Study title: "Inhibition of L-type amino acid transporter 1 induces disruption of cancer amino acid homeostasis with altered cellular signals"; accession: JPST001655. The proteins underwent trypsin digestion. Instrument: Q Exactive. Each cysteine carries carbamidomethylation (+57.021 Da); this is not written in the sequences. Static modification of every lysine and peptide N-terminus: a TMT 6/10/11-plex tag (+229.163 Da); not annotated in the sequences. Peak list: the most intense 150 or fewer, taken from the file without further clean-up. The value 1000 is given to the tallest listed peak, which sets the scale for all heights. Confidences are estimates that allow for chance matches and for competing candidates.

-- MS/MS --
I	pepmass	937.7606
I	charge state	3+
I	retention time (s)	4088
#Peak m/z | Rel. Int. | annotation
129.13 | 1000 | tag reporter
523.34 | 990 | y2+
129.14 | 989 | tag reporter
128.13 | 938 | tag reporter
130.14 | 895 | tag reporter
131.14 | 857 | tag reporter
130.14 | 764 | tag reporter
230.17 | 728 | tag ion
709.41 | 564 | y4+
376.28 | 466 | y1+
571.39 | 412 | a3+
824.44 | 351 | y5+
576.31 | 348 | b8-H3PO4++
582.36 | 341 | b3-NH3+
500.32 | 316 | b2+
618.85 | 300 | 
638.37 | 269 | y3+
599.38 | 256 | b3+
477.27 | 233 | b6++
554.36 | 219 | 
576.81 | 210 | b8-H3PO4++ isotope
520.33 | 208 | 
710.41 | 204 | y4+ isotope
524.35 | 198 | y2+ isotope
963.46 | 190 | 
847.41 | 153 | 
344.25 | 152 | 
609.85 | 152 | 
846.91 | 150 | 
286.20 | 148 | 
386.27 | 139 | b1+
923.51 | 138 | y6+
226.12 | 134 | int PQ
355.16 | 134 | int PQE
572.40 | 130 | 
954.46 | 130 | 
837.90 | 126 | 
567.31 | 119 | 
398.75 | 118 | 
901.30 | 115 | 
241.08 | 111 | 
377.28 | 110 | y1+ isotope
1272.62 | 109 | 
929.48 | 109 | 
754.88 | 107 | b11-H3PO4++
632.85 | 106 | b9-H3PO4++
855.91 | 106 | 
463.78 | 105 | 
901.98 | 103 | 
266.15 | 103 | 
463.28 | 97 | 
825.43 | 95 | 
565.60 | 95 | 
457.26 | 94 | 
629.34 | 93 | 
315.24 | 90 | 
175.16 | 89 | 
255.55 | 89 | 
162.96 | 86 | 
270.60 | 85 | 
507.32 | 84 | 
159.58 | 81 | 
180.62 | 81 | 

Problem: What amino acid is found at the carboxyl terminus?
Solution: Lysine, symbol K.

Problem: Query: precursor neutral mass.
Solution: Multiplying (m/z − 1.00728) by 3 gives a neutral mass of 2810.260 Da.

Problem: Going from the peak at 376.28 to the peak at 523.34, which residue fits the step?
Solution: With a residue mass of 147.07, phenylalanine (F) matches the gap of 147.06.

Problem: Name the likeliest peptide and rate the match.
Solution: RNVPQEES[Phospho]LEDS[Phospho]DVDADFK (99%)

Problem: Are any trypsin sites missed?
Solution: The enzyme failed to cut after R1, giving a count of 1.

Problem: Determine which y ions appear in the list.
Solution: y1, y2, y3, y4, y5 and y6.

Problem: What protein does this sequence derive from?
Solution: Importin subunit alpha-4 (KPNA3, O00505), residues 49 to 67.